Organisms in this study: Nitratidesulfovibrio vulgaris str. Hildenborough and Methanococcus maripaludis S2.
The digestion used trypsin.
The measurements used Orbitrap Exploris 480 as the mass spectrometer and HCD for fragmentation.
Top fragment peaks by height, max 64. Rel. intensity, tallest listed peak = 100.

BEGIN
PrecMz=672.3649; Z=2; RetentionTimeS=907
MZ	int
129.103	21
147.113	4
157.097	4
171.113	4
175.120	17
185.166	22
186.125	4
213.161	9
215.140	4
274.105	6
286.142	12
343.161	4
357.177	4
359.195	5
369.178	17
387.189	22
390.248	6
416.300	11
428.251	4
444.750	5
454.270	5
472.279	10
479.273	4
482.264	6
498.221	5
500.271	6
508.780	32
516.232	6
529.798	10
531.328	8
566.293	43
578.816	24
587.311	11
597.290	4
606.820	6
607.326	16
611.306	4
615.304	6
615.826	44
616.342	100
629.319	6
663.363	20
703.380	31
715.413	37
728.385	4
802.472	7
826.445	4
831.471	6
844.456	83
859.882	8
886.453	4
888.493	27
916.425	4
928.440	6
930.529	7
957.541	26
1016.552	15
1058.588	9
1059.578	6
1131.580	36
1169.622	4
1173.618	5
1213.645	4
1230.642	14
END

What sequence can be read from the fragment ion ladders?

Precursor record: m/z 672.3649 | charge 2+ | neutral mass 1342.715 Da.

y series, reading in from the C-terminus, initial value water plus a proton (19.018):
y1 175.120: +156.102 = R
y3 390.248: +215.128 = a gap that could be K + S
y5 616.342: +226.094 = a gap that could be E + P
y6 715.413: +99.071 = V
y7 844.456: +129.043 = E
y8 957.541: +113.085 = L/I
y9 1058.588: +101.047 = T
y10 1173.618: +115.030 = D
y11 1230.642: +57.024 = G
What remains between the final y ion and the whole peptide (MH+)? 113.08 = L/I

b ions read from the N-terminal end; the starting point is a proton (1.007):
b2 171.113: +170.106 = a gap that could be A + V, or G + L/I
b3 286.142: +115.029 = D
b4 387.189: +101.047 = T
b5 500.271: +113.082 = L/I
b6 629.319: +129.048 = E
b7 728.385: +99.066 = V

Putting the steps together: LGDTLEV[226.094 Da][215.128 Da]R. This is not a full sequence. Mass does not tell L from I, so L stands for either.

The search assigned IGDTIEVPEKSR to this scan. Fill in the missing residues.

226.094 = PE (calculated 226.095)
215.128 = KS (calculated 215.127)
Calculated mass 1342.709 Da; observed 1342.715 Da.

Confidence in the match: 0.99
Peak assignments: {"y1": 175.120, "y3": 390.248, "y5": 616.342, "y6": 715.413, "y7": 844.456, "y8": 957.541, "y8++": 479.273, "y9": 1058.588, "y9++": 529.798, "y10": 1173.618, "y10++": 587.311, "y11": 1230.642, "y11++": 615.826, "b2": 171.113, "b3": 286.142, "b4": 387.189, "b5": 500.271, "b6": 629.319, "b7": 728.385, "y7-H2O": 826.445, "y11-H2O++": 606.820, "b4-H2O": 369.178, "b5-H2O": 482.264, "b6-H2O": 611.306, "a4": 359.195, "a5": 472.279, "p-H2O++": 663.363, "int(TI)": 215.140, "int(GDT)": 274.105, "int(VPEK)": 454.270}
Probably co-isolated: MGPEQVEEVAKK (2+, m/z 672.85): y1 147.113, y7 802.472, y8 930.529, y9 1059.578, y11 1213.645